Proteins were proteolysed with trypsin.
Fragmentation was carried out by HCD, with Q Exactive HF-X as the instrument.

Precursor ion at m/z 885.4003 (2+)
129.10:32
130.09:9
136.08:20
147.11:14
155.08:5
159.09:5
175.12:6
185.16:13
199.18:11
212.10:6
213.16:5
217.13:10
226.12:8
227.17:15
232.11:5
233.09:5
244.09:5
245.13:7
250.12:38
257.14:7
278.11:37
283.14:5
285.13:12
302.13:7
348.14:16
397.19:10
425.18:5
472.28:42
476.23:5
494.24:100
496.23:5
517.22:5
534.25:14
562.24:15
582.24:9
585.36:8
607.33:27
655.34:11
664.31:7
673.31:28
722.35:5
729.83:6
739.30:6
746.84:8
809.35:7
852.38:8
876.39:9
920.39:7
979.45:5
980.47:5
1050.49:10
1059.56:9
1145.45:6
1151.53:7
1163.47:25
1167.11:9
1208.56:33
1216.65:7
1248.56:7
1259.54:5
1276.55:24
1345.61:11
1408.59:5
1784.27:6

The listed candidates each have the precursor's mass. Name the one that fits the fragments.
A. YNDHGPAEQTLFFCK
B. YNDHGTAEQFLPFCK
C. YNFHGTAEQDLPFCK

Option C.

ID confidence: high, 99%
Peaks accounted for: y1-H2O = 129.10; y1-NH3 = 130.09; imm(Y) = 136.08; y1 = 147.11; int(PF-CO) = 217.13; y2-H2O = 232.11; y2-NH3 = 233.09; int(QD) = 244.09; int(PF) = 245.13; y2 = 250.12; int(FH-CO) = 257.14; b2 = 278.11; int(FH) = 285.13; int(TAE) = 302.13; int(PFC) = 348.14; y3 = 397.19; b3 = 425.18; y4-H2O = 476.23; y4 = 494.24; a4 = 534.25; b4 = 562.24; b10(2+) = 582.24; y5 = 607.33; y12-H2O(2+) = 664.31; y12(2+) = 673.31; y6 = 722.35; y13(2+) = 746.84; precursor-H2O(2+) = 876.39; b8 = 920.39; y8 = 979.45; y9 = 1050.49; b10-H2O = 1145.45; y10 = 1151.53; b10 = 1163.47; y11 = 1208.56; a11 = 1248.56; b11-NH3 = 1259.54; b11 = 1276.55; y12 = 1345.61